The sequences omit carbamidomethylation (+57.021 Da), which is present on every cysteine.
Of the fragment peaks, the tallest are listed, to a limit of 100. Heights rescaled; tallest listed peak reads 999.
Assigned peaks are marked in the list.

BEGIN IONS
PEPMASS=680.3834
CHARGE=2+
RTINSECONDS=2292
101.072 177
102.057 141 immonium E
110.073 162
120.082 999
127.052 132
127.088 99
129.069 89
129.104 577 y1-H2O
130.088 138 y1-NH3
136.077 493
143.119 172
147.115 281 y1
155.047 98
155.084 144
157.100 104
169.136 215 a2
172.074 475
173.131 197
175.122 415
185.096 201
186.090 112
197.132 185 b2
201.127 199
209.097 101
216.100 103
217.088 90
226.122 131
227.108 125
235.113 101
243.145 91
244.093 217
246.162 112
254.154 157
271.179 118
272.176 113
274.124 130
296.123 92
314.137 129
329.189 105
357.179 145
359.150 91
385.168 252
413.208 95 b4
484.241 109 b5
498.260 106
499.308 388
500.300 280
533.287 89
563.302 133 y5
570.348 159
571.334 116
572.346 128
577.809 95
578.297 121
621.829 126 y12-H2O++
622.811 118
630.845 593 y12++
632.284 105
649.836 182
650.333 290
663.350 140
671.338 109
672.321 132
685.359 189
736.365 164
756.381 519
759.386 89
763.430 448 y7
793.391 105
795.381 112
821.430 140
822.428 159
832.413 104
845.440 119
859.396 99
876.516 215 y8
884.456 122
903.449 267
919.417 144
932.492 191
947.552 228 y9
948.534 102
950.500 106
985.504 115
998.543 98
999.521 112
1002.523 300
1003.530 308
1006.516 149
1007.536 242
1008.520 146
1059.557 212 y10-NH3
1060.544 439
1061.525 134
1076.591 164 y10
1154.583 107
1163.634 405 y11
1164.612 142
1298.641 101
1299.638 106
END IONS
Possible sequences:
* VPSEAISLSETVK (high)
PTMs: none; Mass error: +16.9 ppm; Cleavages seen: 8 of 12; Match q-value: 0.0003; Protein match: CD109 antigen (CD109, Q6YHK3); Position in protein: 1326-1338; Precursor neutral mass: 1358.752 Da; Stretches of unproven order: S7-L8, S9-V12

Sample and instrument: Sample source (organism): Homo sapiens. The sample: strain: HK-2; material: cells; treatment: sodium oxalate. Peptides were generated by digestion with trypsin. Tandem mass spectra were obtained on Q Exactive by means of HCD fragmentation.